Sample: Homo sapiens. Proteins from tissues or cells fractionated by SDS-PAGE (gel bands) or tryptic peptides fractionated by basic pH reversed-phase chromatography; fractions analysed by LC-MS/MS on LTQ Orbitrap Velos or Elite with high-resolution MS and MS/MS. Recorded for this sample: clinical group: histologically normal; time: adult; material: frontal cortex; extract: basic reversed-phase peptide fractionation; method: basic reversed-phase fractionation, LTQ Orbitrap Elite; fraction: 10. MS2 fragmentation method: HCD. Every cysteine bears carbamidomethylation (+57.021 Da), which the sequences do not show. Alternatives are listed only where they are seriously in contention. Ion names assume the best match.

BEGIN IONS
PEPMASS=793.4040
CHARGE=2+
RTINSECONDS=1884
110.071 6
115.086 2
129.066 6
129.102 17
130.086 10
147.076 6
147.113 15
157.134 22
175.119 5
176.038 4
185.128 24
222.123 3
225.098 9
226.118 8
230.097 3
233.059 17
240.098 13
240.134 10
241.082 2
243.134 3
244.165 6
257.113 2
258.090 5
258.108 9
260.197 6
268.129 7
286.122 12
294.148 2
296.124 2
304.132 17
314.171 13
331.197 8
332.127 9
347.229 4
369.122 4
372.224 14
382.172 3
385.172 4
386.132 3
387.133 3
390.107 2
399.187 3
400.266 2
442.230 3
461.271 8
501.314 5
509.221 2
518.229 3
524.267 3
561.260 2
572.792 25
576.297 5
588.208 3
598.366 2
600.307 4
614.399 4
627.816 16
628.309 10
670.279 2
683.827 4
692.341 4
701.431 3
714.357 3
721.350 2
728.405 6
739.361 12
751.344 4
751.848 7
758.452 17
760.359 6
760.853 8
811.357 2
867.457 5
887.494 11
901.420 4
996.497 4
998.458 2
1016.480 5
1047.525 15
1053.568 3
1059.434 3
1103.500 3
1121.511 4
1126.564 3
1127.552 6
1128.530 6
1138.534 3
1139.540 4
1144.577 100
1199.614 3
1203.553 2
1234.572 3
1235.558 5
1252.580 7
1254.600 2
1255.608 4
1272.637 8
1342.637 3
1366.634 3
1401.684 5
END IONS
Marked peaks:
147.113,y1
244.165,y2
400.266,y3
501.314,y4
614.399,y5
701.431,y6
758.452,y7
887.494,y8
1047.525,y9
524.267,y9(2+)
1144.577,y10
572.792,y10(2+)
1272.637,y11
1401.684,y12
185.128,b2
314.171,b3
442.230,b4
1342.637,b12
129.102,y1-H2O
130.086,y1-NH3
1126.564,y10-H2O
1127.552,y10-NH3
1255.608,y11-NH3
627.816,y11-H2O(2+)
628.309,y11-NH3(2+)
692.341,y12-H2O(2+)
157.134,a2
226.118,internal QP
230.097,internal PC-CO
240.098,internal EQ-H2O
243.134,internal LE
258.090,internal PC
258.108,internal EQ
369.122,internal PCE-H2O
387.133,internal PCE
Leading candidate: ALEQPCEGSLTRPK
Assignment confidence: 0.99
Modified residues: only the fixed ones
Formula: C66H112N20O23S
Precursor mass error: +0.3 ppm
Intensity explained: 55%
Backbone bonds with an ion: 12 of 13
Source protein: Complexin-2 (CPLX2, Q6PUV4)
Protein's organism: Homo sapiens
Order not shown by the fragments: A1-L2